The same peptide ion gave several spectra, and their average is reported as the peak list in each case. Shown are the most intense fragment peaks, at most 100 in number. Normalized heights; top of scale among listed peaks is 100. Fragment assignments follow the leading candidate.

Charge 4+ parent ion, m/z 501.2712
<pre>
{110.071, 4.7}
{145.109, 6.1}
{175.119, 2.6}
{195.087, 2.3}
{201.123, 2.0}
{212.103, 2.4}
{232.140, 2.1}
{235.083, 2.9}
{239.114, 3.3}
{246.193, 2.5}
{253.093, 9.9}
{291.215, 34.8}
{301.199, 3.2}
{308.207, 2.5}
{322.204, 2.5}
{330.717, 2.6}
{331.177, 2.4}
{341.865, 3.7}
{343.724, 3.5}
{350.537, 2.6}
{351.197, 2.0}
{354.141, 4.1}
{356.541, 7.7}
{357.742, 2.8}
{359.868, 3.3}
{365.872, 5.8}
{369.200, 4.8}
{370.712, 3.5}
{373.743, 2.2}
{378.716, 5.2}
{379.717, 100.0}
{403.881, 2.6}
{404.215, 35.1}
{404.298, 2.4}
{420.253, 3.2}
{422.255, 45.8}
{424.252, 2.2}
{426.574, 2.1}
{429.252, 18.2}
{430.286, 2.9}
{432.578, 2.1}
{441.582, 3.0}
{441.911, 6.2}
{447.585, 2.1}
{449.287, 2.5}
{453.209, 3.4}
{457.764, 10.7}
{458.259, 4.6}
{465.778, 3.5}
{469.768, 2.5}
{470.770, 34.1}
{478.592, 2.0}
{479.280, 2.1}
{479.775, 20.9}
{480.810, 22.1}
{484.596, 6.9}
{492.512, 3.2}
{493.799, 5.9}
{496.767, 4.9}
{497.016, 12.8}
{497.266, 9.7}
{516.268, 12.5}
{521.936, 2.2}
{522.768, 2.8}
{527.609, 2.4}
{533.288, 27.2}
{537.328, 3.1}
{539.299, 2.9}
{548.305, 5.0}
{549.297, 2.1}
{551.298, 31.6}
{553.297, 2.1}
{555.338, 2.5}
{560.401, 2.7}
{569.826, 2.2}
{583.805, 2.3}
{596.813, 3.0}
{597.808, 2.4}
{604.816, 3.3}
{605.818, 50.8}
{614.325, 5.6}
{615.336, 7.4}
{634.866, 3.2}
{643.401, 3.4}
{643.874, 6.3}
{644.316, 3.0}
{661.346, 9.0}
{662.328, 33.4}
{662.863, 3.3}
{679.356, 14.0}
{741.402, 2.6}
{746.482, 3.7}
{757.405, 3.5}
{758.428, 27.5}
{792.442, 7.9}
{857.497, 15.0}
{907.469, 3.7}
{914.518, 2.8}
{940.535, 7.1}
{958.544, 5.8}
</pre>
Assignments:
y1 +K[+144.1021] 291.215
y2 +M 422.255
y3 +E 551.298
y4 +Q 679.356
y5 +L 792.442
y6 +D 907.469
y7(2+) +H 522.768
b5 643.401
b5(2+) 322.204
b6 +D 758.428
b6(2+) 379.717
b7 +V 857.497
b7(2+) 429.252
b8 +T 958.544
b8(2+) 479.775
b9(2+) +H 548.305
b9(3+) 365.872
b10(2+) +D 605.818
b10(3+) 404.215
b11(3+) +L 441.911
b12(3+) +Q 484.596
b13(3+) +E 527.609
y3-H2O 533.288
y4-H2O 661.346
y4-NH3 662.328
y4-H2O(2+) 331.177
b4-NH3 555.338
b6-NH3 741.402
b6-H2O(2+) 370.712
b8-H2O 940.535
b8-H2O(2+) 470.770
b9-H2O(2+) 539.299
b10-H2O(2+) 596.813
precursor-H2O(4+) 496.767
precursor-NH3(4+) 497.016
internal VT 201.123
internal TH 239.114
internal HD 253.093
internal THD 354.141
internal DVTH 453.209
immonium H 110.071
intact tag 145.109
precursor-NH3(4+) isotope 497.266
Suggested sequence: [+144.1021]-LRGTADVTHDLQEMK[+144.1021]
Conf.: 0.99
PTMs: an iTRAQ 4-plex tag on the N-terminus and an iTRAQ 4-plex tag on K15 | Molecular formula: C79[13C]6H144N24[15N]2O27S | Share of listed intensity explained: 75%

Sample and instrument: The sample analysed here came from Plasmodium falciparum. Tandem mass spectra were obtained by HCD.